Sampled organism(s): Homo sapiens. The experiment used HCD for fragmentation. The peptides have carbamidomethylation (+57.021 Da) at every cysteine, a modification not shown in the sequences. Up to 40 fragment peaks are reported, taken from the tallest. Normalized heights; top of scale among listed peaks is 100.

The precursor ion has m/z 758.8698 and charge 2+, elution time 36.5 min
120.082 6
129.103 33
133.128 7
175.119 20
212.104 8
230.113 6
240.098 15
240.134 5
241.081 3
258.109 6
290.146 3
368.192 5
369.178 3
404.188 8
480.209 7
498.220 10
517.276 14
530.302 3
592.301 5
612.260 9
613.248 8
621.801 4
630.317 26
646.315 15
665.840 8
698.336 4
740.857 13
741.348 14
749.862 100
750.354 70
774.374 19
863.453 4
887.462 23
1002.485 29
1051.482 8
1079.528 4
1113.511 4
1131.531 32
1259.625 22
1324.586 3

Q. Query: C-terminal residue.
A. R (arginine).

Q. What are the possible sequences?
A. QEKEDLQELNDR (prob. 99%)

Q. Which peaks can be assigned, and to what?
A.
* 749.86 = parent-H2O++
* 750.35 = parent-NH3++
* 1131.53 = y9
* 1002.49 = y8
* 630.32 = y10++
* 887.46 = y7
* 1259.63 = y10
* 175.12 = y1
* 774.37 = y6
* 240.10 = b2-H2O
* 646.32 = y5
* 517.28 = y4
* 498.22 = b4-NH3
* 612.26 = b5-H2O
* 404.19 = y3
* 613.25 = b5-NH3
* 230.11 = a2
* 258.11 = b2
* 368.19 = b3-H2O
* 1113.51 = y9-H2O
* 621.80 = y10-NH3++
* 369.18 = b3-NH3
* 290.15 = y2
* 241.08 = b2-NH3

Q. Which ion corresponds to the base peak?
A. Peak at m/z 749.862, assigned parent-H2O++: the whole peptide after loss of water.

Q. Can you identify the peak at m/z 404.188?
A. m/z 404.188: y3, the last 3 residues (NDR), charge 1+.

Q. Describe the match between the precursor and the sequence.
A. The calculated m/z comes out at 758.8655, for an error of +5.6 ppm.